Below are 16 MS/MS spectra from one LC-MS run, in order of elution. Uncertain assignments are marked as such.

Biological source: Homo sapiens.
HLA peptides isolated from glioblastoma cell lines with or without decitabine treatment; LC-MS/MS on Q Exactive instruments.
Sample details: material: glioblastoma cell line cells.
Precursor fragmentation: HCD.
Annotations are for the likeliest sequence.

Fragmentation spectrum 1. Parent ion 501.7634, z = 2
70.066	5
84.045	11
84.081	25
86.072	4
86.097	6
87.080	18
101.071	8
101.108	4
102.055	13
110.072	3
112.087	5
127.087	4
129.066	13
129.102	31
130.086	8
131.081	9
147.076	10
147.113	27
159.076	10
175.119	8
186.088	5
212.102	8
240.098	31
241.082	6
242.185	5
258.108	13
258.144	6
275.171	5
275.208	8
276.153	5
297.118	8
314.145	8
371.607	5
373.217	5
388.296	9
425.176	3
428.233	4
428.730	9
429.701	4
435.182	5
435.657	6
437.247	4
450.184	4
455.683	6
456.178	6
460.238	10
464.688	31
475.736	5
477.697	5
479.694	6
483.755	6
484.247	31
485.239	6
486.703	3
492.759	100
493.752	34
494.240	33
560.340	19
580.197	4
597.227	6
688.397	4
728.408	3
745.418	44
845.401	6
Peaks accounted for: 147.11 -> y1, 275.21 -> y2, 388.30 -> y3, 560.34 -> y5, 688.40 -> y6, 745.42 -> y7, 373.22 -> y7^2, 437.25 -> y8^2, 258.11 -> b2, 129.10 -> y1-H2O, 130.09 -> y1-NH3, 428.23 -> y8-H2O^2, 428.73 -> y8-NH3^2, 240.10 -> b2-H2O, 241.08 -> b2-NH3, 297.12 -> b3-H2O, 425.18 -> b4-H2O, 597.23 -> b6-H2O, 102.06 -> a1, 492.76 -> precursor-H2O^2, 186.09 -> int QG, 242.19 -> int LK, 314.15 -> int QGQ, 84.05 -> E-H2O immonium, 84.08 -> K-NH3 immonium, 86.10 -> L/I immonium, 101.07 -> Q immonium, 101.11 -> K immonium
First choice: EQGQGDLKK, 99%
Modifications: none
Monoisotopic mass: 1001.5142 Da
Share of listed intensity explained: 56%
Cleavages seen: 7 of 8
Source protein: Signal recognition particle subunit SRP72 (SRP72, O76094)
Precursor neutral mass: 1001.512 Da

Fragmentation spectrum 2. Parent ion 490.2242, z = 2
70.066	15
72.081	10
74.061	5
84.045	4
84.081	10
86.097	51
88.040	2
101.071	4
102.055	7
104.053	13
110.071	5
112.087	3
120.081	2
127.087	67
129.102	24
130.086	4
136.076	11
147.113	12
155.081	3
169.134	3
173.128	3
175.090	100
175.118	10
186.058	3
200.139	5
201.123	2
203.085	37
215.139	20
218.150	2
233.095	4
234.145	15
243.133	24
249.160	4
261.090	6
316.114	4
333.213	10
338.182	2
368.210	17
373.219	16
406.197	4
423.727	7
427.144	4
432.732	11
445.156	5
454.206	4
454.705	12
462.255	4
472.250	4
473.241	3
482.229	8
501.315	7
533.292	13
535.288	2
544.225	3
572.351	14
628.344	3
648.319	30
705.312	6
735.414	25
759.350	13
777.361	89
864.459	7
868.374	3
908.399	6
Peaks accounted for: 147.11 -> y1, 234.15 -> y2, 333.21 -> y3, 462.26 -> y4, 533.29 -> y5, 648.32 -> y6, 777.36 -> y7, 908.40 -> y8, 454.71 -> y8^2, 203.09 -> b2, 129.10 -> y1-H2O, 130.09 -> y1-NH3, 759.35 -> y7-H2O, 175.09 -> a2, 233.10 -> int MQ[+0.9840]-CO, 261.09 -> int MQ[+0.9840], 316.11 -> int Q[+0.9840]DA, 445.16 -> int Q[+0.9840]DAE, 72.08 -> V immonium, 84.05 -> E-H2O immonium, 84.08 -> K-NH3 immonium, 88.04 -> D immonium, 102.06 -> E immonium, 104.05 -> M immonium
First choice: AMQ[+0.9840]DAEVSK, 99%
Modifications: deamidation on Q3
Monoisotopic mass: 978.4328 Da
Share of listed intensity explained: 52%
Cleavages seen: 8 of 8
Source protein: Stress-70 protein, mitochondrial (HSPA9, P38646)
Precursor neutral mass: 978.434 Da
Probable second peptide in the scan: IEYAKPTR, charge 2, m/z 489.27; its peaks: 175.12 -> y1, 243.13 -> b2, 373.22 -> y3, 406.20 -> b3, 501.32 -> y4, 572.35 -> y5, 735.41 -> y6, 864.46 -> y7

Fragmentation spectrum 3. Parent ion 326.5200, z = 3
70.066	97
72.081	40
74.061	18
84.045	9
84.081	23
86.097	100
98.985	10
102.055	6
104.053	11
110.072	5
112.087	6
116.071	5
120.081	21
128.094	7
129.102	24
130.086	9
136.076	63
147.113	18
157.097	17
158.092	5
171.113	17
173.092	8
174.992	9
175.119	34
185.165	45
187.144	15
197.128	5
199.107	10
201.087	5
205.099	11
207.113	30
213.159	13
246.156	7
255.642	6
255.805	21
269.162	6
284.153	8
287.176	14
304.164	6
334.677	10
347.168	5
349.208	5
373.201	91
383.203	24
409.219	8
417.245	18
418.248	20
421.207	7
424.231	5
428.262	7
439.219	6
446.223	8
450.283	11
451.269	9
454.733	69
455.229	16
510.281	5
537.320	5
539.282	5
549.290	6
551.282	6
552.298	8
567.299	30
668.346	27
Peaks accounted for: 175.12 -> y1, 510.28 -> y4, 255.64 -> y4^2, 567.30 -> y5, 284.15 -> y5^2, 668.35 -> y6, 334.68 -> y6^2, 383.20 -> y7^2, 255.81 -> y7^3, 213.16 -> b2, 158.09 -> y1-NH3, 549.29 -> y5-H2O, 185.17 -> a2, 171.11 -> int PT-CO, 197.13 -> int VP, 199.11 -> int PT, 70.07 -> P immonium, 72.08 -> V immonium, 74.06 -> T immonium, 86.10 -> L/I immonium, 110.07 -> H immonium, 112.09 -> R-NH3 immonium
First choice: LVPTGPTHR, 90%
Modifications: none
Monoisotopic mass: 976.5454 Da
Share of listed intensity explained: 45%
Cleavages seen: 5 of 8
Source protein: Palmitoyltransferase ZDHHC5 (ZDHHC5, Q9C0B5)
Precursor neutral mass: 976.538 Da

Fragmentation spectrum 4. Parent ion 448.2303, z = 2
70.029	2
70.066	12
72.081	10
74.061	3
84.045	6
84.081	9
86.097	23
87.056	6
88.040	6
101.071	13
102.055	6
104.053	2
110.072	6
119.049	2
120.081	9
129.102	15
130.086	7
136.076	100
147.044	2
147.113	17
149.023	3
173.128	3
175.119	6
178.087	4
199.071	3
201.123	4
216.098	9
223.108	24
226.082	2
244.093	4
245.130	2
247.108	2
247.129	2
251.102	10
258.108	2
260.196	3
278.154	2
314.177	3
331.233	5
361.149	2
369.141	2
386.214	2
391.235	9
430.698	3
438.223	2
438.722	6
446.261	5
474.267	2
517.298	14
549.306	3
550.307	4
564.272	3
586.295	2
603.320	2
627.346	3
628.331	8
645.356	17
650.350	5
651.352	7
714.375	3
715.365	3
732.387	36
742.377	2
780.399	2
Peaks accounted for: 147.11 -> y1, 260.20 -> y2, 331.23 -> y3, 446.26 -> y4, 517.30 -> y5, 645.36 -> y6, 732.39 -> y7, 251.10 -> b2, 129.10 -> y1-H2O, 130.09 -> y1-NH3, 627.35 -> y6-H2O, 628.33 -> y6-NH3, 314.18 -> y6-H2O^2, 714.38 -> y7-H2O, 715.37 -> y7-NH3, 361.15 -> b3-H2O, 223.11 -> a2, 216.10 -> int SQ, 258.11 -> int ADA, 84.05 -> Q-NH3 immonium, 84.08 -> K-NH3 immonium, 86.10 -> L/I immonium, 88.04 -> D immonium, 101.07 -> Q immonium, 136.08 -> Y immonium
First choice: YSQADALK, 99%
Modifications: none
Monoisotopic mass: 894.4447 Da
Share of listed intensity explained: 69%
Cleavages seen: 7 of 7
Precursor neutral mass: 894.446 Da

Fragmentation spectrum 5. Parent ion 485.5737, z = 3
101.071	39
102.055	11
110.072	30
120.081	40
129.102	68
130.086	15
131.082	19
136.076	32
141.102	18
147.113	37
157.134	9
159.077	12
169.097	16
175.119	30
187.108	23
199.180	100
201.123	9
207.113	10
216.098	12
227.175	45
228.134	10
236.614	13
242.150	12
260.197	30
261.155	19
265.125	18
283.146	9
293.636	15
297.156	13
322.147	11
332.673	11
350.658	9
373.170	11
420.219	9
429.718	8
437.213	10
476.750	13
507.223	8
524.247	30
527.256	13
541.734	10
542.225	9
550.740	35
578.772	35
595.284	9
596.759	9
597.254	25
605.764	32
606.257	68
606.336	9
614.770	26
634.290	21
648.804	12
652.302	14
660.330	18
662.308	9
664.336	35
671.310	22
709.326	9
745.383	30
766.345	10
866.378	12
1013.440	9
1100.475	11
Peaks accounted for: 147.11 -> y1, 261.16 -> y2, 131.08 -> y2^2, 527.26 -> y4, 866.38 -> y7, 1013.44 -> y8, 507.22 -> y8^2, 1100.48 -> y9, 550.74 -> y9^2, 614.77 -> y10^2, 671.31 -> y11^2, 227.18 -> b2, 129.10 -> y1-H2O, 130.09 -> y1-NH3, 373.17 -> y3-NH3, 541.73 -> y9-H2O^2, 542.23 -> y9-NH3^2, 605.76 -> y10-H2O^2, 606.26 -> y10-NH3^2, 662.31 -> y11-H2O^2, 199.18 -> a2, 216.10 -> int QS, 242.15 -> int LQ, 101.07 -> Q immonium, 102.06 -> E immonium, 110.07 -> H immonium, 120.08 -> F immonium
First choice: LLQSFSDHHENK, 99%
Modifications: none
Monoisotopic mass: 1453.6950 Da
Share of listed intensity explained: 54%
Cleavages seen: 8 of 11
Source protein: Short transient receptor potential channel 4-associated protein (TRPC4AP, Q8TEL6)
Precursor neutral mass: 1453.699 Da

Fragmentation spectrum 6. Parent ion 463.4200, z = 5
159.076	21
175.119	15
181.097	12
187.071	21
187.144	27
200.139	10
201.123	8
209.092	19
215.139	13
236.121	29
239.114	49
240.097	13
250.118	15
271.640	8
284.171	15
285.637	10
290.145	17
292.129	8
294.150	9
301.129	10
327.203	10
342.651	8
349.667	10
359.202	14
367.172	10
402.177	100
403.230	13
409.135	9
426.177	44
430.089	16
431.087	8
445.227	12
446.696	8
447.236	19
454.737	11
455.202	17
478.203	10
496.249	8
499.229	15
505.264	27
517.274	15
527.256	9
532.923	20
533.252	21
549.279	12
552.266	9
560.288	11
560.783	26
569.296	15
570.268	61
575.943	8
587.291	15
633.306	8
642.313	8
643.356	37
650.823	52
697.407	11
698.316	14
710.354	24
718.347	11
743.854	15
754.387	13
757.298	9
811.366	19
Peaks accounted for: 284.17 -> y2, 447.24 -> y3, 643.36 -> y5, 454.74 -> y7^2, 505.26 -> y8^2, 569.30 -> y9^2, 650.82 -> y10^2, 743.85 -> y12^2, 239.11 -> b2, 402.18 -> b3, 499.23 -> b4, 250.12 -> b4^2, 570.27 -> b5, 285.64 -> b5^2, 349.67 -> b6^2, 754.39 -> y6-NH3, 560.29 -> y9-H2O^2, 560.78 -> y9-NH3^2, 642.31 -> y10-NH3^2, 159.08 -> int Q[+0.9840]G-CO, 187.07 -> int Q[+0.9840]G, 292.13 -> int YQ, 301.13 -> int HY, 367.17 -> int QTH
First choice: THYPAQQ[+0.9840]GEYQTHQPVYHK, 70% or THYPAQQGEYQTHQPVYHK via the M+1 peak, 20%
Source protein: BAG family molecular chaperone regulator 3 (BAG3, O95817)
Precursor neutral mass: 2312.064 Da

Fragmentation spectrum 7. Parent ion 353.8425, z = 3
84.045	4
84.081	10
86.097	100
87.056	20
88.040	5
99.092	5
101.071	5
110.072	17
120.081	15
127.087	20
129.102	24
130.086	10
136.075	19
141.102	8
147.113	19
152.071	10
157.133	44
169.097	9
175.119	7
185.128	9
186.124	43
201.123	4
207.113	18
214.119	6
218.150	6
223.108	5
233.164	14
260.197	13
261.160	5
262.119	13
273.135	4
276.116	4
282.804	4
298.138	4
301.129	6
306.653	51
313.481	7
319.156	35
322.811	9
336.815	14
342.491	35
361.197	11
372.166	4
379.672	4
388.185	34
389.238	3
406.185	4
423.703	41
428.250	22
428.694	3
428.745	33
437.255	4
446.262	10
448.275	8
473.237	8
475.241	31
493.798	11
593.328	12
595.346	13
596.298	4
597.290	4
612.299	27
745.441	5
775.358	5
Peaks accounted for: 175.12 -> y1, 361.20 -> y2, 475.24 -> y3, 612.30 -> y4, 306.65 -> y4^2, 775.36 -> y5, 388.19 -> y5^2, 423.70 -> y6^2, 282.80 -> y6^3, 473.24 -> y7^2, 214.12 -> b2, 298.14 -> y4-NH3^2, 379.67 -> y5-NH3^2, 87.06 -> a1, 186.12 -> a2, 372.17 -> int AYH, 110.07 -> H immonium, 136.08 -> Y immonium
First choice: NVAYHNWR, 99%
Modifications: none
Monoisotopic mass: 1058.5046 Da
Share of listed intensity explained: 35%
Cleavages seen: 7 of 7
Source protein: cGMP-specific 3',5'-cyclic phosphodiesterase (PDE5A, O76074)
Precursor neutral mass: 1058.506 Da

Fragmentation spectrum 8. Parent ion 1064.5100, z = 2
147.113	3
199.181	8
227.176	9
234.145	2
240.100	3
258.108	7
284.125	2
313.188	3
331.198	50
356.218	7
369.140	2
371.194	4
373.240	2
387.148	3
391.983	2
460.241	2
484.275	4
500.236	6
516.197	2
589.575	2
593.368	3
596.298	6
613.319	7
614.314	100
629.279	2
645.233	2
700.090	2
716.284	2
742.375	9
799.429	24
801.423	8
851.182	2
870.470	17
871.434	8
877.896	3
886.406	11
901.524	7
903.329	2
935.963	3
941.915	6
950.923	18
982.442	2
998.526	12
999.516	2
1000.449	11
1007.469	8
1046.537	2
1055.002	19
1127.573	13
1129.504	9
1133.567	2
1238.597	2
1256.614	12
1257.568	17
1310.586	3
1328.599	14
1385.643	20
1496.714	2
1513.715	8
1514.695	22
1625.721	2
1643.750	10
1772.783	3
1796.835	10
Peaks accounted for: 147.11 -> y1, 234.15 -> y2, 331.20 -> y3, 460.24 -> y4, 614.31 -> y6, 799.43 -> y8, 870.47 -> y9, 998.53 -> y10, 1127.57 -> y11, 1256.61 -> y12, 1385.64 -> y13, 1514.70 -> y14, 1643.75 -> y15, 886.41 -> y16^2, 950.92 -> y17^2, 1007.47 -> y18^2, 227.18 -> b2, 356.22 -> b3, 484.28 -> b4, 613.32 -> b5, 742.38 -> b6, 1000.45 -> b8, 1129.50 -> b9, 1257.57 -> b10, 1328.60 -> b11, 1513.72 -> b13, 1796.84 -> b16, 313.19 -> y3-H2O, 500.24 -> y5-NH3, 1238.60 -> y12-H2O, 1625.72 -> y15-H2O, 877.90 -> y16-NH3^2, 941.92 -> y17-H2O^2, 596.30 -> b5-NH3, 982.44 -> b8-H2O, 1310.59 -> b11-H2O, 199.18 -> a2, 1055.00 -> precursor-H2O^2, 240.10 -> int EQ-H2O, 258.11 -> int EQ, 284.13 -> int PGE, 371.19 -> int LEQ, 516.20 -> int EQEE
First choice: ILEQEEEEEQAGKPGEPSK via the M+1 peak, 90%
Modifications: none
Monoisotopic mass: 2126.0015 Da
Share of listed intensity explained: 90%
Cleavages seen: 16 of 18
Source protein: Serrate RNA effector molecule homolog (SRRT, Q9BXP5)
Precursor neutral mass: 2127.005 Da (M+1 peak)

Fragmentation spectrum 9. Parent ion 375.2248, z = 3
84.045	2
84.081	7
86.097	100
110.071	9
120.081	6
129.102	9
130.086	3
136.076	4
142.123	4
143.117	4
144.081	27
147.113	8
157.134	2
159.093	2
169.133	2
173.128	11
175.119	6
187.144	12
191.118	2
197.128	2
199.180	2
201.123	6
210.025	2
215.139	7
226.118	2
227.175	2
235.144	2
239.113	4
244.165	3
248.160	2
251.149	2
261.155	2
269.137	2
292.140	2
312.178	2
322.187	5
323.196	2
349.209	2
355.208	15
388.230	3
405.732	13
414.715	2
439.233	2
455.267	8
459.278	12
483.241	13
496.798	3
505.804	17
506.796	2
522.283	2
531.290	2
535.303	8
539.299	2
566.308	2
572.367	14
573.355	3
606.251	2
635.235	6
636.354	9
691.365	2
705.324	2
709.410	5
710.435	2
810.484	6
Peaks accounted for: 175.12 -> y1, 388.23 -> y3, 709.41 -> y6, 355.21 -> y6^2, 405.73 -> y7^2, 455.27 -> y8^2, 215.14 -> b2, 197.13 -> b2-H2O, 187.14 -> a2, 173.13 -> int TV-CO, 201.12 -> int TV, 239.11 -> int TH, 251.15 -> int HL, 322.19 -> int HLA, 439.23 -> int TVTH, 86.10 -> L/I immonium, 110.07 -> H immonium
First choice: ITVTHLAVNR, 98%
Modifications: none
Monoisotopic mass: 1122.6509 Da
Share of listed intensity explained: 49%
Cleavages seen: 5 of 9
Source protein: Transketolase (TKT, P29401)
Precursor neutral mass: 1122.653 Da

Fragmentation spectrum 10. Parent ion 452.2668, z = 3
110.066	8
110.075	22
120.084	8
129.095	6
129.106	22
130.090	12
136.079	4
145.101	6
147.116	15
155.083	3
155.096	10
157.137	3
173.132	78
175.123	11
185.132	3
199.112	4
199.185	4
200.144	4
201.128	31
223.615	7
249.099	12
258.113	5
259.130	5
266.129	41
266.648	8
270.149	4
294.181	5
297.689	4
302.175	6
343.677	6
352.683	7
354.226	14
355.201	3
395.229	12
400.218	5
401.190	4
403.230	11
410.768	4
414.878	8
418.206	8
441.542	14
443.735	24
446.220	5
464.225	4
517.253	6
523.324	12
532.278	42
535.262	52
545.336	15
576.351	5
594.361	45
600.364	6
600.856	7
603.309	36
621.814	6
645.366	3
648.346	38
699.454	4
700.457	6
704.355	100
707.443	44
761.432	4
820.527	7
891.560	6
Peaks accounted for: 294.18 -> y2, 395.23 -> y3, 523.32 -> y4, 594.36 -> y5, 707.44 -> y6, 354.23 -> y6^2, 820.53 -> y7, 410.77 -> y7^2, 891.56 -> y8, 545.34 -> y10^2, 464.23 -> b4, 535.26 -> b5, 648.35 -> b6, 761.43 -> b7, 576.35 -> y5-H2O, 600.36 -> y11-H2O^2, 600.86 -> y11-NH3^2, 249.10 -> b2-NH3, 517.25 -> b5-H2O, 259.13 -> b5-H2O^2
First choice: HQPTAIIAKTFK, 99%
Modifications: none
Monoisotopic mass: 1353.7769 Da
Share of listed intensity explained: 33%
Cleavages seen: 8 of 11
Source protein: Transketolase (TKT, P29401)
Precursor neutral mass: 1353.779 Da

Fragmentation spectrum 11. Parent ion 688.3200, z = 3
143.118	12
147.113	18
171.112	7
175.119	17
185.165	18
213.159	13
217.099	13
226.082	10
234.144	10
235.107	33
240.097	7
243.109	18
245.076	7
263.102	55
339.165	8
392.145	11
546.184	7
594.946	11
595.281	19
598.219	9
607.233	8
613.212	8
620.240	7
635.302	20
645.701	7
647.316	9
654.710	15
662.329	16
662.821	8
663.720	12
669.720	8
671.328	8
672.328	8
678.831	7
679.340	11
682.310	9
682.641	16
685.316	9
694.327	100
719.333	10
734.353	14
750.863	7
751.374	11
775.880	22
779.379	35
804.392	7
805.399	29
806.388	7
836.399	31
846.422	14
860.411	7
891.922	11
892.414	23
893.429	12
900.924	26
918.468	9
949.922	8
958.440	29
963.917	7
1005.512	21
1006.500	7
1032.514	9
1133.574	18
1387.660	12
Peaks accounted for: 147.11 -> y1, 234.14 -> y2, 595.28 -> y10^2, 1387.66 -> y12, 694.33 -> y12^2, 750.86 -> y13^2, 779.38 -> y14^2, 836.40 -> y15^2, 900.92 -> y16^2, 958.44 -> y17^2, 263.10 -> b2, 392.15 -> b3, 662.33 -> y12-CH4SO^2, 685.32 -> y12-H2O^2, 891.92 -> y16-H2O^2, 892.41 -> y16-NH3^2, 546.18 -> b5-NH3, 949.92 -> b17-H2O^2, 235.11 -> a2, 682.31 -> precursor-H2O^3, 682.64 -> precursor-NH3^3, 143.12 -> int GL-CO, 171.11 -> int GL, 245.08 -> int DE
First choice: FDENGLPTHDM[+15.9949]EGKELSK, 99%
Modifications: oxidation on M11
Monoisotopic mass: 2061.9313 Da
Share of listed intensity explained: 52%
Cleavages seen: 9 of 17
Source protein: Cysteine--tRNA ligase, cytoplasmic (CARS1, P49589)
Precursor neutral mass: 2061.938 Da

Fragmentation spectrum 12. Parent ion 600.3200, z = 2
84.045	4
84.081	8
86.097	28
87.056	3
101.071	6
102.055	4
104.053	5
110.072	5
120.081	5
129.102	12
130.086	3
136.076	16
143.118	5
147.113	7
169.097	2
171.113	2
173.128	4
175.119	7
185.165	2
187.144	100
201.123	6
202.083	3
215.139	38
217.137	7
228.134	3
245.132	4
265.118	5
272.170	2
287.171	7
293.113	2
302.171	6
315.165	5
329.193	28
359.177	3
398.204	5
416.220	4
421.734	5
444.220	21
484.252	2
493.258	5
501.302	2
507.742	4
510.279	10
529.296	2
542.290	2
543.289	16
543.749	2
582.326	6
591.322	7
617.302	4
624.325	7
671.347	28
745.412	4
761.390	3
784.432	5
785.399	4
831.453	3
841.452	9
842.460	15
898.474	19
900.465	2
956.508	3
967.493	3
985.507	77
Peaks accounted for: 175.12 -> y1, 272.17 -> y2, 329.19 -> y3, 444.22 -> y4, 543.29 -> y5, 671.35 -> y6, 784.43 -> y7, 841.45 -> y8, 898.47 -> y9, 985.51 -> y10, 493.26 -> y10^2, 215.14 -> b2, 302.17 -> b3, 529.30 -> b6, 967.49 -> y10-H2O, 484.25 -> y10-H2O^2, 398.20 -> b5-H2O, 187.14 -> a2, 501.30 -> a6, 591.32 -> precursor-H2O^2, 143.12 -> int GI-CO, 171.11 -> int GI, 173.13 -> int LS-CO, 201.12 -> int LS, 202.08 -> int SGG, 228.13 -> int QV, 315.17 -> int LSGG, 84.05 -> Q-NH3 immonium, 86.10 -> L/I immonium, 101.07 -> Q immonium
First choice: TLSGGIQVN[+0.9840]GPR, 90%
Modifications: deamidation on N9
Monoisotopic mass: 1198.6306 Da
Share of listed intensity explained: 72%
Cleavages seen: 10 of 11
Source protein: Guanylate-binding protein 1 (GBP1, P32455)
Precursor neutral mass: 1198.625 Da

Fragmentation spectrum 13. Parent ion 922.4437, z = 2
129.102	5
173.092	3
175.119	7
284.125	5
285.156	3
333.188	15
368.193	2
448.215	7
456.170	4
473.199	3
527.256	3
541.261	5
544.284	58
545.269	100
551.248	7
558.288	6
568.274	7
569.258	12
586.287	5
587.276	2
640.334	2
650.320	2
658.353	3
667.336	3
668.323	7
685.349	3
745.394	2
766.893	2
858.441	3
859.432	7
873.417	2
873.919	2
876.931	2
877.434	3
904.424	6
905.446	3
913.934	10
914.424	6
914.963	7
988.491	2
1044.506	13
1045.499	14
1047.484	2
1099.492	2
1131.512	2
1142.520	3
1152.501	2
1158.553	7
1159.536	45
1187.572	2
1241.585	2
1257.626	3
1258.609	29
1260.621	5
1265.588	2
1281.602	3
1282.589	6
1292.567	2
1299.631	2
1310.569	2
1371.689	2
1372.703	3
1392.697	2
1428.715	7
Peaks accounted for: 175.12 -> y1, 333.19 -> y3, 448.22 -> y4, 545.27 -> y5, 658.35 -> y6, 745.39 -> y7, 859.43 -> y8, 1045.50 -> y10, 1159.54 -> y11, 1258.61 -> y12, 1371.69 -> y13, 1428.72 -> y14, 173.09 -> b2, 473.20 -> b5, 586.29 -> b6, 685.35 -> b7, 1099.49 -> b11, 1299.63 -> b13, 527.26 -> y5-H2O, 640.33 -> y6-H2O, 1142.52 -> y11-NH3, 1241.59 -> y12-NH3, 284.13 -> b3-H2O, 456.17 -> b5-NH3, 568.27 -> b6-H2O, 569.26 -> b6-NH3, 667.34 -> b7-H2O, 668.32 -> b7-NH3, 1281.60 -> b13-H2O, 1282.59 -> b13-NH3, 558.29 -> a6, 913.93 -> precursor-NH3^2, 285.16 -> int NGL, 1372.70 -> y13 isotope
First choice: ATENGLVNGENSIPN[+0.9840]GTR, 99%
Modifications: deamidation on N15
Monoisotopic mass: 1842.8708 Da
Share of listed intensity explained: 67%
Cleavages seen: 13 of 17
Source protein: Actin-histidine N-methyltransferase (SETD3, Q86TU7)
Precursor neutral mass: 1842.873 Da

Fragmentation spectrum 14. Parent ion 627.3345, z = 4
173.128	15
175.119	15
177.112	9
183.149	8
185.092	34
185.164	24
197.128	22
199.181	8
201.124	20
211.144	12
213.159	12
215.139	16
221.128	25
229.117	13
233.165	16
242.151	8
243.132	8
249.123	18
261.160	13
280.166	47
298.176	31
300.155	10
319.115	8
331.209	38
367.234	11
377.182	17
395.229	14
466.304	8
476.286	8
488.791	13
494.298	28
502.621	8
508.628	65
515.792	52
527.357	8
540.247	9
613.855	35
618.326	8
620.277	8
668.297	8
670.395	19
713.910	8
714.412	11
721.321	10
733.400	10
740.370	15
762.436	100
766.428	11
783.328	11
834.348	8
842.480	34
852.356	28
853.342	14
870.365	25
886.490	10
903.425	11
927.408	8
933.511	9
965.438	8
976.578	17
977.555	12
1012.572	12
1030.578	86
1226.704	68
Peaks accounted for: 733.40 -> y6, 1030.58 -> y9, 515.79 -> y9^2, 1226.70 -> y11, 613.86 -> y11^2, 670.40 -> y12^2, 713.91 -> y13^2, 762.44 -> y14^2, 508.63 -> y14^3, 249.12 -> b2, 377.18 -> b3, 540.25 -> b4, 668.30 -> b5, 783.33 -> b6, 870.37 -> b7, 1012.57 -> y9-H2O, 852.36 -> b7-H2O, 853.34 -> b7-NH3, 965.44 -> b8-H2O, 221.13 -> a2, 173.13 -> int SL-CO, 183.15 -> int LP-CO, 185.09 -> int PS, 197.13 -> int PV, 201.12 -> int SL, 211.14 -> int LP, 215.14 -> int LE-CO, 243.13 -> int LE, 280.17 -> int SLP-H2O, 298.18 -> int SLP, 395.23 -> int PSLP, 494.30 -> int PSLPV, 714.41 -> y13^2 isotope
First choice: TFQYQDSLPSLPVPSLEESLKK, 99%
Modifications: none
Monoisotopic mass: 2505.3003 Da
Share of listed intensity explained: 69%
Cleavages seen: 12 of 21
Source protein: Peroxisomal carnitine O-octanoyltransferase (CROT, Q9UKG9)
Precursor neutral mass: 2505.309 Da

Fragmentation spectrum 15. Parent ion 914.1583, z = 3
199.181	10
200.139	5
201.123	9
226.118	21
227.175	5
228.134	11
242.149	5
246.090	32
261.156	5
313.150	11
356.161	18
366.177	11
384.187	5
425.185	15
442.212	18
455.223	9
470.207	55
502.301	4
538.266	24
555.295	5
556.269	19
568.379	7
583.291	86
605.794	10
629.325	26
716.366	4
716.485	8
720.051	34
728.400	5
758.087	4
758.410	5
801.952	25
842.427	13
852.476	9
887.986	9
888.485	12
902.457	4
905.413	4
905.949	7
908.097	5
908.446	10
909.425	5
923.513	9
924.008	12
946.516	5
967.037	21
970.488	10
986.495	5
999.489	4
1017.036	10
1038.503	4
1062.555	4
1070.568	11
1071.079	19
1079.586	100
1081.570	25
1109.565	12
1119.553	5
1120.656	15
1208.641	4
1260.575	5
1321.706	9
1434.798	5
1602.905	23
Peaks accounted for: 261.16 -> y2, 502.30 -> y4, 1120.66 -> y10, 1321.71 -> y12, 1434.80 -> y13, 1602.91 -> y15, 801.95 -> y15^2, 852.48 -> y16^2, 887.99 -> y17^2, 923.51 -> y18^2, 967.04 -> y19^2, 1079.59 -> y21^2, 356.16 -> b3, 470.21 -> b4, 583.29 -> b5, 1070.57 -> y21-H2O^2, 1071.08 -> y21-NH3^2, 442.21 -> a4, 555.30 -> a5, 200.14 -> int NL-CO, 201.12 -> int LS, 226.12 -> int PQ, 228.13 -> int NL, 242.15 -> int LQ, 246.09 -> int MN, 313.15 -> int PQS, 384.19 -> int PQSA, 455.22 -> int PQSAA, 556.27 -> int PQSAAT, 888.49 -> y17^2 isotope, 924.01 -> y18^2 isotope
First choice: [-17.0265]-QLMNLPQSAATPALSNPHLTAVLQNK, 99%
Modifications: cyclisation to pyroglutamate on the N-terminus
Monoisotopic mass: 2739.4378 Da
Share of listed intensity explained: 66%
Cleavages seen: 13 of 25
Source protein: Protein PAT1 homolog 1 (PATL1, Q86TB9)
Precursor neutral mass: 2739.453 Da

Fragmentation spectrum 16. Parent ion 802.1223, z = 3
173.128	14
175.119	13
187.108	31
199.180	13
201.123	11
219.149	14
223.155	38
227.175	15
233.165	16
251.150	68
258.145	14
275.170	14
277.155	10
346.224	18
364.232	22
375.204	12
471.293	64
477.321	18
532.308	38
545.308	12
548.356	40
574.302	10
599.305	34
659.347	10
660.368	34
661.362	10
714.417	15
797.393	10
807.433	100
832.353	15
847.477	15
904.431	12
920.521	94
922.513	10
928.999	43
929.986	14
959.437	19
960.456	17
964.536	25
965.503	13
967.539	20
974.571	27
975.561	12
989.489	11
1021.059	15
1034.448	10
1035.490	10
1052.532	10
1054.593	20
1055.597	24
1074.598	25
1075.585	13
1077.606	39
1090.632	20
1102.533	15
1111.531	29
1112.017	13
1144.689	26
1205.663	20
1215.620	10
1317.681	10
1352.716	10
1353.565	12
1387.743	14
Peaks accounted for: 275.17 -> y2, 471.29 -> y4, 714.42 -> y6, 974.57 -> y8, 1144.69 -> y10, 929.00 -> y17^2, 964.54 -> y18^2, 1021.06 -> y19^2, 1077.61 -> y20^2, 251.15 -> b2, 364.23 -> b3, 477.32 -> b4, 548.36 -> b5, 847.48 -> b8, 1074.60 -> b11, 1317.68 -> b13, 659.35 -> b13^2, 967.54 -> b18^2, 258.15 -> y2-NH3, 346.22 -> b3-H2O, 223.16 -> a2, 199.18 -> int LL-CO, 227.18 -> int LL
First choice: HLLLAPSDVAGWGIFIKDPVQK, 99%
Modifications: none
Monoisotopic mass: 2403.3315 Da
Share of listed intensity explained: 42%
Cleavages seen: 12 of 21
Source protein: Histone-lysine N-methyltransferase EZH2 (EZH2, Q15910)
Precursor neutral mass: 2403.345 Da